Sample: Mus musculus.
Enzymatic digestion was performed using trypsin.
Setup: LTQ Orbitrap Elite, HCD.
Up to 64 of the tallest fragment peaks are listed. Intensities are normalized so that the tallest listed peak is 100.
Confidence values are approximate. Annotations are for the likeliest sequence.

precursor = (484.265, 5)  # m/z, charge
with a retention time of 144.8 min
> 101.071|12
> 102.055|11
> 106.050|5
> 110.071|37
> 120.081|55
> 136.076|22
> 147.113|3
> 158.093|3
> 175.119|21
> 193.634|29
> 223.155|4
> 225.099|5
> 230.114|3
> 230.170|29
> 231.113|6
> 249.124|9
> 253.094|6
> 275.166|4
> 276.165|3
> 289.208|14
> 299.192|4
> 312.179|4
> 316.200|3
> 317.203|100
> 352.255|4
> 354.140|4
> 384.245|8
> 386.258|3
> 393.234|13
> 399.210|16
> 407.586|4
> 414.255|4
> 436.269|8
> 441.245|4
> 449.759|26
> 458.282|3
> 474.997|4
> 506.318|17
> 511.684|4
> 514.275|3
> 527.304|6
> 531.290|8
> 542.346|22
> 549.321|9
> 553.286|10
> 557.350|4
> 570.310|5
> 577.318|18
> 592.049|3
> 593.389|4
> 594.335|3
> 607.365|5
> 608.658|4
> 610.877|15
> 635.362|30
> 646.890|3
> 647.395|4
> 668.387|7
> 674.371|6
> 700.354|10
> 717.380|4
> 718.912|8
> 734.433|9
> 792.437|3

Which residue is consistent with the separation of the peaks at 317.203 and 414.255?
The gap equals 97.052 and corresponds to proline (P), which has a residue mass of 97.053.

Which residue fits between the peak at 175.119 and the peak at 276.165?
Measured gap 101.046 versus residue mass 101.048: a match to threonine (T).

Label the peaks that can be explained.
175.119  y1+ +R
276.165  y2+ +T
514.275  y4+ +TH
436.269  y5++ +K[TMT6plex]
542.346  y7++ +LV
610.877  y8++ +H
407.586  y8+++
668.387  y9++ +D
718.912  y10++ +T
317.203  b1+ +[TMT6plex]-S
414.255  b2+ +P
577.318  b3+ +Y
158.093  y1-NH3+
249.124  y4-NH3++
289.208  a1+
386.258  a2+
549.321  a3+
225.099  internal-DH-CO
253.094  internal-DH
354.140  internal-TDH
101.071  Q immonium
102.055  E immonium
110.071  H immonium
120.081  F immonium
136.076  Y immonium
230.170  tag ion

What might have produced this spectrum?
[TMT6plex]-SPYQEFTDHLVK[TMT6plex]THTR
Probability: 0.99
Lower-ranked matches: none

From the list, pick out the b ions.
b1, b2 and b3.